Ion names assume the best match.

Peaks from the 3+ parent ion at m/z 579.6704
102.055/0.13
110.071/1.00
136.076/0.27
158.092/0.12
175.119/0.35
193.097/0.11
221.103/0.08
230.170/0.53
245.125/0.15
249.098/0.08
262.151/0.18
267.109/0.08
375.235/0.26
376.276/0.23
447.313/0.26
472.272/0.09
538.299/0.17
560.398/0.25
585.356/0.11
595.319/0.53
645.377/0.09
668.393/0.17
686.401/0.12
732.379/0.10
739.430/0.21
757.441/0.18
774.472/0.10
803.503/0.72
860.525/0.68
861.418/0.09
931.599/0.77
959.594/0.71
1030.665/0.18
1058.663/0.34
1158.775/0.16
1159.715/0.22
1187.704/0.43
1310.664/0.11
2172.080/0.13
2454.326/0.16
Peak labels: [(376.276, "y(1)+"), (447.313, "y(2)+"), (560.398, "y(3)+"), (472.272, "b(2)+"), (585.356, "b(3)+"), (686.401, "b(4)+"), (757.441, "b(5)+"), (668.393, "b(4)-H2O+"), (739.430, "b(5)-H2O+"), (230.170, "cleaved tag")]
Best match: [+229.1629]-NQLTAM[+15.9949]SSVLAK[+229.1629]
Match confidence: confident, 99%
Modified residues: a TMT 6/10/11-plex tag on the N-terminus, oxidation on M6 and a TMT 6/10/11-plex tag on K12
Formula: C69[13C]8H135N17[15N]2O23S
Intensity explained: 20%
From protein: Eukaryotic translation initiation factor 3 subunit A (EIF3A, Q14152)
Species: Homo sapiens
Precursor neutral mass: 1735.989 Da

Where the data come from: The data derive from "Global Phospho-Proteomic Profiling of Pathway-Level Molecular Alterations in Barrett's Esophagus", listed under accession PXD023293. Organism: Homo sapiens. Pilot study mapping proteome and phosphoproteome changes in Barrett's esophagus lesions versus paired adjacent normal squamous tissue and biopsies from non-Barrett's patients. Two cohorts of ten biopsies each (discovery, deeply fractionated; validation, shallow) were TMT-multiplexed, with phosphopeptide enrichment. Conditions of this sample: material: esophageal biopsy; multiplexed: Barrett's esophagus, paired adjacent normal and non-Barrett's control biopsies. Peptides were produced with trypsin as the protease. What were the spectra measured on? Q Exactive HF-X. Peaks come from MaxQuant's processed lists, in which most multiply charged fragments are given as 1+.